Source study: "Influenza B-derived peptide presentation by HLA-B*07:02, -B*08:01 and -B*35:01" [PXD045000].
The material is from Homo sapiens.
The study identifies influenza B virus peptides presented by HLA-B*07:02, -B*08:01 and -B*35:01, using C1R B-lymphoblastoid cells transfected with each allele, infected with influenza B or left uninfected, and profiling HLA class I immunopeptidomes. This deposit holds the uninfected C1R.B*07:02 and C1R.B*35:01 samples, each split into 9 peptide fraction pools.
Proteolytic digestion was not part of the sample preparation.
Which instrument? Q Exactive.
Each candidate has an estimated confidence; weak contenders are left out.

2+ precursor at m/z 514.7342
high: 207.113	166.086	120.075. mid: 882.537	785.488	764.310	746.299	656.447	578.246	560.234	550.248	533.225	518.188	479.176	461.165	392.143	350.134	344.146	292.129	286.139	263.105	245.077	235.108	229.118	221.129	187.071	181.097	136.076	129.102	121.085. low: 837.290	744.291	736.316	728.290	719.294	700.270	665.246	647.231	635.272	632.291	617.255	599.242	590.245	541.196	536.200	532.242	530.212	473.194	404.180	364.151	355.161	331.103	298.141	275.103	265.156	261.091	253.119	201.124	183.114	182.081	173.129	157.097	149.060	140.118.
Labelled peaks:
166.086	y1 +F
265.156	y2 +V
235.108	b2 +SF
350.134	b3 +D
479.176	b4 +E
578.246	b5 +V
764.310	b7 +EG
461.165	b4-18
560.234	b5-18
746.299	b7-18
207.113	a2
550.248	a5
736.316	a7
129.102	GV-28 internal
157.097	GV internal
187.071	EG internal
201.124	EV-28 internal
229.118	EV internal
245.077	DE internal
263.105	FD internal
286.139	VEG internal
344.146	DEV internal
392.143	FDE internal
Candidate peptides:
  SFDEVEGVF (very strong, 99%)
Mods: none; Theoretical neutral mass: 1027.4498 Da; Matched intensity: 60%; Bond coverage: 6 of 8; Observed mass: 1027.454 Da; Residues the ladder does not order: S1-F2, E6-G7